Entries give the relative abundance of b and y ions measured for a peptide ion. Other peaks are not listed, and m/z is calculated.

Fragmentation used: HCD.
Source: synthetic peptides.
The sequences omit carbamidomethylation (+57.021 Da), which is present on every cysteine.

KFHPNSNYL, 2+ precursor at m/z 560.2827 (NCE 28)
132.10 25 y1
276.17 15 b2
295.17 47 y2
312.67 2 b5²⁺
356.18 4 b6²⁺
409.21 2 y3
413.23 100 b3
494.74 66 b8²⁺
496.24 4 y8²⁺
496.24 4 y4
510.28 2 b4
610.28 2 y5
624.33 9 b5
707.34 66 y6
711.36 8 b6
825.40 89 b7
844.39 8 y7
988.46 37 b8
991.46 2 y8

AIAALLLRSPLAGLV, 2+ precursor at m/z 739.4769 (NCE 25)
118.09 6 y1
185.13 21 b2
231.17 25 y2
256.17 36 b3
288.19 19 y3
327.20 59 b4
359.23 15 y4
411.78 2 b8²⁺
440.29 60 b5
455.30 4 b9²⁺
472.31 1 y5
503.82 12 b10²⁺
553.37 50 b6
560.37 21 b11²⁺
569.37 28 y6
595.88 29 b12²⁺
611.90 1 y12²⁺
624.40 100 b13²⁺
647.42 1 y13²⁺
656.40 28 y7
666.45 15 b7
680.94 21 b14²⁺
812.50 39 y8
822.56 53 b8
909.59 36 b9
925.58 48 y9
1006.64 5 b10
1038.67 39 y10
1119.72 27 b11
1151.75 17 y11
1190.76 39 b12
1222.79 7 y12
1247.78 70 b13
1293.83 10 y13
1360.87 4 b14

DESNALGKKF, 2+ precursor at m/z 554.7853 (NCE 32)
166.09 22 y1
245.08 100 b2
294.18 46 y2
296.69 1 y5²⁺
332.11 17 b3
332.21 2 y6²⁺
389.23 6 y7²⁺
408.20 1 b8²⁺
422.28 12 y3
432.75 41 y8²⁺
446.15 9 b4
472.25 3 b9²⁺
479.30 51 y4
497.27 17 y9²⁺
517.19 40 b5
592.38 40 y5
630.27 4 b6
663.42 34 y6
687.29 2 b7
777.46 22 y7
815.39 1 b8
864.49 56 y8
943.48 5 b9
993.54 1 y9

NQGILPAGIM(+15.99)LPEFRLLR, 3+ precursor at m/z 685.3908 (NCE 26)
175.12 1 y1
243.11 31 b2
300.13 21 b3
413.21 18 b4
526.30 10 b5
680.89 3 y11²⁺
694.39 1 b7
716.41 3 y12²⁺
764.94 100 y13²⁺
821.48 60 y14²⁺
878.02 12 y15²⁺
906.53 73 y16²⁺
970.56 1 y17²⁺

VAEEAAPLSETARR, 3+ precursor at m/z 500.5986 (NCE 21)
171.11 22 b2
175.12 1 y1
300.16 5 b3
360.19 1 y6²⁺
416.74 1 y7²⁺
429.20 3 b4
465.26 18 y8²⁺
500.78 20 y9²⁺
536.30 24 y10²⁺
571.27 1 b6
600.82 32 y11²⁺
665.34 100 y12²⁺
700.86 46 y13²⁺

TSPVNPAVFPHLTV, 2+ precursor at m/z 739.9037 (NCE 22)
118.09 1 y1
189.09 4 b2
219.13 1 y2
286.14 1 b3
332.22 1 y3
385.21 8 b4
442.26 1 y8²⁺
469.28 2 y4
490.78 1 y9²⁺
499.25 16 b5
547.80 3 y10²⁺
566.33 10 y5
574.30 1 b11²⁺
596.30 2 b6
630.84 2 b12²⁺
645.86 100 y12²⁺
667.34 1 b7
681.36 3 b13²⁺
689.38 3 y13²⁺
713.40 22 y6
766.41 10 b8
812.47 2 y7
883.50 1 y8
913.48 2 b9
980.56 23 y9
1094.60 8 y10
1147.59 1 b11
1193.67 1 y11
1260.67 1 b12
1290.72 2 y12

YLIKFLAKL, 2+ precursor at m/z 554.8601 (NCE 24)
132.10 8 y1
260.20 32 y2
277.15 100 b2
331.23 12 y3
360.24 1 y6²⁺
390.24 19 b3
416.79 34 y7²⁺
444.32 7 y4
473.33 25 y8²⁺
489.31 60 b8²⁺
518.33 4 b4
591.39 28 y5
665.40 8 b5
719.48 48 y6
778.49 24 b6
832.57 98 y7
849.52 90 b7
945.65 8 y8
977.62 9 b8

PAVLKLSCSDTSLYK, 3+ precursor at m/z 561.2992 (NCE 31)
147.11 41 y1
169.10 77 b2
268.17 30 b3
310.18 31 y2
311.72 3 b6²⁺
355.23 4 b7²⁺
381.25 10 b4
407.20 4 y7²⁺
423.26 6 y3
487.22 7 y8²⁺
509.34 4 b5
510.29 7 y4
536.28 12 b10²⁺
586.80 8 b11²⁺
611.34 22 y5
622.43 4 b6
630.32 11 b12²⁺
651.32 43 y11²⁺
707.87 47 y12²⁺
726.37 13 y6
757.40 66 y13²⁺
792.92 100 y14²⁺
813.40 28 y7
973.43 13 y8
1060.46 39 y9
1173.55 30 y10
1259.63 3 b12
1301.64 6 y11

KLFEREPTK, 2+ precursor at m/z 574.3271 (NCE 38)
147.11 16 y1
242.19 5 b2
248.16 4 y2
345.21 14 y3
389.25 2 b3
402.22 2 b6²⁺
453.74 3 y7²⁺
474.26 2 y4
501.27 2 b8²⁺
510.28 6 y8²⁺
518.30 2 b4
630.36 14 y5
674.40 3 b5
759.40 18 y6
803.44 8 b6
900.49 1 b7
906.47 100 y7
1001.54 10 b8
1019.55 70 y8

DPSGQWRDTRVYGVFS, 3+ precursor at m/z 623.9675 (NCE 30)
106.05 39 y1
213.09 15 b2
253.12 46 y2
300.12 6 b3
464.75 5 y8²⁺
600.28 11 b10²⁺
693.35 10 y11²⁺
757.38 6 y12²⁺
759.86 37 b13²⁺
785.89 24 y13²⁺
809.39 100 b14²⁺
827.38 7 b7
829.41 61 y14²⁺
877.93 5 y15²⁺
882.93 29 b15²⁺
928.49 4 y8
942.41 6 b8